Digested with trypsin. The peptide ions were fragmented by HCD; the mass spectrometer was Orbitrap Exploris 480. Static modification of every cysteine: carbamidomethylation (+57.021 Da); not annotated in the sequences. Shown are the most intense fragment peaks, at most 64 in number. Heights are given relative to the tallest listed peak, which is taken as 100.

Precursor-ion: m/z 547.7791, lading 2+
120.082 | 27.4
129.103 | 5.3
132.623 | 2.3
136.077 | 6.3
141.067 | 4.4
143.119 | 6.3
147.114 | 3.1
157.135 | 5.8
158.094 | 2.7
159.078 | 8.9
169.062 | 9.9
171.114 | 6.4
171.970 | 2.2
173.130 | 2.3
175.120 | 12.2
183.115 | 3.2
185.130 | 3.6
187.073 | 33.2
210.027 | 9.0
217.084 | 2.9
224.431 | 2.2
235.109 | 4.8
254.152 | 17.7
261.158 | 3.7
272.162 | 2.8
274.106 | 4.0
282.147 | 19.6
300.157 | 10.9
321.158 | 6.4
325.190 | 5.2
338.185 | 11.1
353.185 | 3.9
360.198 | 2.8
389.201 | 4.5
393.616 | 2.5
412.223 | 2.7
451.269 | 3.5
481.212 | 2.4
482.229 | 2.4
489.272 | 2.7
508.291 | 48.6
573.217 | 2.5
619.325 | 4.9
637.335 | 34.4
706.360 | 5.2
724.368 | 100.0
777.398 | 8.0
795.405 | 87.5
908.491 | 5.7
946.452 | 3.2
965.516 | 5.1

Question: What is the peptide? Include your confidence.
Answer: EGLASEGLYR - 99%

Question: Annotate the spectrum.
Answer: y1 (175.120) | y2 (338.185) | y3 (451.269) | y4 (508.291) | y5 (637.335) | y6 (724.368) | y7 (795.405) | y8 (908.491) | y9 (965.516) | b2 (187.073) | b3 (300.157) | y1-NH3 (158.094) | y2-NH3 (321.158) | y5-H2O (619.325) | y6-H2O (706.360) | y7-H2O (777.398) | y7-H2O(2+) (389.201) | b2-H2O (169.062) | b3-H2O (282.147) | b4-H2O (353.185) | a2 (159.078) | a3 (272.162) | internal-GL-CO (143.119) | internal-LA-CO (157.135) | internal-GL (171.114) | internal-LA (185.130) | internal-SE (217.084) | internal-SEG (274.106) | imm(Y) (136.077)

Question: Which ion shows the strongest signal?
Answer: Assignment for m/z 724.368: y6, i.e. the last 6 residues (SEGLYR), charge 1+.